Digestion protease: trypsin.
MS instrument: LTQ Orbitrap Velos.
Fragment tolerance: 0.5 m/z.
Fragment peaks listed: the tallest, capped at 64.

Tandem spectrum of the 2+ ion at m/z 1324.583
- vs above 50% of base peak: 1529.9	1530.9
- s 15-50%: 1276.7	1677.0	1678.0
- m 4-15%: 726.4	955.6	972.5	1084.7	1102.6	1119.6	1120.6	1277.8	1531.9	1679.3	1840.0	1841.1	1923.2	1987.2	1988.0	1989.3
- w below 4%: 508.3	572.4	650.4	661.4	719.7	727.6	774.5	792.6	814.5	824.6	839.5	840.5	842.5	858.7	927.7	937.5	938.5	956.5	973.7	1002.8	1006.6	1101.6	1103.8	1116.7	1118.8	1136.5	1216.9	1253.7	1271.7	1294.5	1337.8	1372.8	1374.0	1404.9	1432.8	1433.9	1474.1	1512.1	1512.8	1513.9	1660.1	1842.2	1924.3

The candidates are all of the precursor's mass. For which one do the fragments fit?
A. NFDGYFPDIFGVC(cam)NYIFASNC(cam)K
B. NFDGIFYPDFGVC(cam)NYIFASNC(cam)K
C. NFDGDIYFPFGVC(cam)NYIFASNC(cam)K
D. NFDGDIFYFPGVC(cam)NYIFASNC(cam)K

Answer: D (NFDGDIFYFPGVC(cam)NYIFASNC(cam)K).

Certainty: 99%
Identified fragments:
- y(4)+, 508.3
- y(6)+, 726.4
- y(7)+, 839.5
- y(8)+, 1002.8
- y(9)+, 1116.7
- y(10)+, 1276.7
- y(12)+, 1432.8
- y(13)+, 1529.9
- y(14)+, 1677.0
- y(15)+, 1840.0
- y(16)+, 1987.2
- b(8)+, 972.5
- b(9)+, 1119.6
- b(12)+, 1372.8
- b(16)+, 1923.2
- y(13)-H2O+, 1512.1
- b(7)-NH3+, 792.6
- b(8)-NH3+, 955.6
- b(9)-H2O+, 1101.6
- b(9)-NH3+, 1102.6
- y(6)+ isotope, 727.6
- b(8)-NH3+ isotope, 956.5
- b(8)+ isotope, 973.7
- b(9)-NH3+ isotope, 1103.8
- b(9)+ isotope, 1120.6
- y(10)+ isotope, 1277.8
- b(12)+ isotope, 1374.0
- y(12)+ isotope, 1433.9
- y(13)+ isotope, 1530.9
- y(14)+ isotope, 1678.0
- y(15)+ isotope, 1841.1
- b(16)+ isotope, 1924.3
- y(16)+ isotope, 1988.0